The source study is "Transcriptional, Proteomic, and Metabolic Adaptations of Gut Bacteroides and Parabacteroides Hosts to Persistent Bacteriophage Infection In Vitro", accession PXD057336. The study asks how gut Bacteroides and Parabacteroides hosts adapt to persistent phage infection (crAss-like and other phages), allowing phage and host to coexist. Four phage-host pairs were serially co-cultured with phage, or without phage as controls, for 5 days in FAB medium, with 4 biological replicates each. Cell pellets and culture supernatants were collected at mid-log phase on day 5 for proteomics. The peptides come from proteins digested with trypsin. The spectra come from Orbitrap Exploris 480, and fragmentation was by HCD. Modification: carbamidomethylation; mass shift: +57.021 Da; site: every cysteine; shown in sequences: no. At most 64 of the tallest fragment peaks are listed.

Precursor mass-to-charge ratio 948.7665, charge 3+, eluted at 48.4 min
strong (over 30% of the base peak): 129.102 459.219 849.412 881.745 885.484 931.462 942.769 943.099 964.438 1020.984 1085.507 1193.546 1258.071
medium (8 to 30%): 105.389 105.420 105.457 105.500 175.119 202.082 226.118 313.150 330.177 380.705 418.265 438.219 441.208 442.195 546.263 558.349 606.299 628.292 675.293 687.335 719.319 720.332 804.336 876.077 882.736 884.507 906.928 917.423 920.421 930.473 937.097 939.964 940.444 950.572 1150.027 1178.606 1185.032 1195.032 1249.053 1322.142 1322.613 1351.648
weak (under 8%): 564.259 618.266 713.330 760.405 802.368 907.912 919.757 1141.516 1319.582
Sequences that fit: {"SNKESEEIDDSEIIQHDDSDRLNR": 0.99}
PTMs: none; Measured neutral mass: 2843.278 Da; Residues the ladder does not order: S11-I14, H16-D17, S19-D20, R21-N23
Fragment assignments: 175.119 is y1, 558.349 is y4, 760.405 is y6, 380.705 is y6 2+, 438.219 is y7 2+, 564.259 is y9 2+, 628.292 is y10 2+, 849.412 is y14 2+, 906.928 is y15 2+, 964.438 is y16 2+, 1020.984 is y17 2+, 1085.507 is y18 2+, 1150.027 is y19 2+, 1193.546 is y20 2+, 1258.071 is y21 2+, 881.745 is y22 3+, 919.757 is y23 3+, 202.082 is b2, 330.177 is b3, 459.219 is b4, 675.293 is b6, 804.336 is b7, 917.423 is b8, 1141.516 is y19-NH3 2+, 1185.032 is y20-NH3 2+, 1249.053 is y21-H2O 2+, 313.150 is b3-NH3, 441.208 is b4-H2O, 442.195 is b4-NH3, 942.769 is p-H2O 3+, 943.099 is p-NH3 3+